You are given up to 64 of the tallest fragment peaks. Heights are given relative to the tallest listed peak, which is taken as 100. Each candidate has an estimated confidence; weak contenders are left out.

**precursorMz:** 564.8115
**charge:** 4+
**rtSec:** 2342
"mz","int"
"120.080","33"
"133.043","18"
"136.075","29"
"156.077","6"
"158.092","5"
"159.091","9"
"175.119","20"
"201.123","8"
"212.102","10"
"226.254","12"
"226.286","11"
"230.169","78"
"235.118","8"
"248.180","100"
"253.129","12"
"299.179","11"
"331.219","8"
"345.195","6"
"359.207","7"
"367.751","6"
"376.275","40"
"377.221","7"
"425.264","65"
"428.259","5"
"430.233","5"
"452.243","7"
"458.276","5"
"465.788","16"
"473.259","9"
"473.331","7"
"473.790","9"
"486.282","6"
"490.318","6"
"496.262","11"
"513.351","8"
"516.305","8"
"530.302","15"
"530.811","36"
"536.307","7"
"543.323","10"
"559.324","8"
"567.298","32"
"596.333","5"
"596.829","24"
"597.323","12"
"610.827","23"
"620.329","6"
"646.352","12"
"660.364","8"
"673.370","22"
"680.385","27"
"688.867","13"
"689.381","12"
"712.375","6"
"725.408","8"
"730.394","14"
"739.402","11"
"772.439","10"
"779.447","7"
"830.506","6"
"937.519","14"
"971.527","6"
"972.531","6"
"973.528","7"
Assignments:
- intact tag, 230.169
- b3(2+), 425.264
- b5(2+), 530.811
- immonium F, 120.080
- y5, 567.298
- y6, 680.385
- b6(2+), 610.827
- immonium C(cam), 133.043
- y9, 937.519
- b9-H2O(2+), 730.394
- b8(2+), 688.867
- y2, 253.129
- b9(2+), 739.402
- y4, 496.262
- b4(2+), 473.790
- y2-H2O, 235.118
- b7(2+), 660.364
- y7, 779.447
- b2(2+), 367.751
- y1, 156.077
- int LASR, 428.259
Sequence: [TMT6plex]-FK[TMT6plex]DPNC[Carbamidomethyl]VGTVLASRPH - 0.99
PTMs: a TMT 6/10/11-plex tag on the N-terminus, a TMT 6/10/11-plex tag on K2 and carbamidomethylation on C6
Molecular formula: C94[13C]8H164N26[15N]2O27S
Calculated monoisotopic mass: 2255.2251 Da
Precursor error: -3.6 ppm
Cleavages seen: 13 of 15
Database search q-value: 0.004
Source protein: DAZ-associated protein 1 (DAZAP1, Q96EP5)
Location: 58-73
Protein's organism: Homo sapiens
Cleavage: one end was not made by the enzyme
Residues whose order the peaks leave open: F1-K2, S13-R14

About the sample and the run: The biological source of the sample is Homo sapiens. Experimental condition: strain: SaOS-2; material: osteosarcoma cells; tmt mix: MST4 overexpression and empty vector control, three replicates each. Enzymatic digestion was performed using trypsin. MS2 spectra: HCD, acquired on Orbitrap Fusion.